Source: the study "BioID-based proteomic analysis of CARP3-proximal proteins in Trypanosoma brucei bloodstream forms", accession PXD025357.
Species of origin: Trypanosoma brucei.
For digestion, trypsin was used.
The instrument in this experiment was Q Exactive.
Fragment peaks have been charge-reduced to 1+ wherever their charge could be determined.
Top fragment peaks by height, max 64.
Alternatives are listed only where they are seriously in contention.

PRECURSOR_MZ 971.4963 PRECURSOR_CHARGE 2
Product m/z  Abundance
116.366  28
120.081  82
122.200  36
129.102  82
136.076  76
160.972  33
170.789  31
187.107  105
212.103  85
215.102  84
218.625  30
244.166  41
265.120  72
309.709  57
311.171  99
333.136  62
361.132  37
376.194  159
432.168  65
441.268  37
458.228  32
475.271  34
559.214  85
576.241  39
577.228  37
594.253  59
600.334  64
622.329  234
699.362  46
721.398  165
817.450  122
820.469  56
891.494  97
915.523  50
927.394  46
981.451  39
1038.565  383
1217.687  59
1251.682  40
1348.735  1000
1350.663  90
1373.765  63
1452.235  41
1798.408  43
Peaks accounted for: 376.19 y4; 475.27 y5 +V; 622.33 y6 +F; 721.40 y7 +V; 820.47 y8 +V; 891.49 y9 +A; 1038.57 y10 +F; 1251.68 y12 +NV; 1348.74 y13 +P; 265.12 b2 +YT; 594.25 b6; 458.23 y5-NH3; 576.24 b6-H2O; 577.23 b6-NH3; 212.10 int(PN); 311.17 int(PNV); 120.08 Imm-F; 136.08 Imm-Y
Peptide matches:
* YTGSNAPNVFAVVFVGGSR (confident, 99%)
Calculated mass: 1940.9745 Da | Share of listed intensity explained: 65% | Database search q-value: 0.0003 | From protein: non-specific serine/threonine protein kinase (Tb10.70.0960, Q38B10) | Precursor neutral mass: 1940.978 Da | Order not shown by the fragments: Y1-T2, G3-A6, N8-V9, G16-R19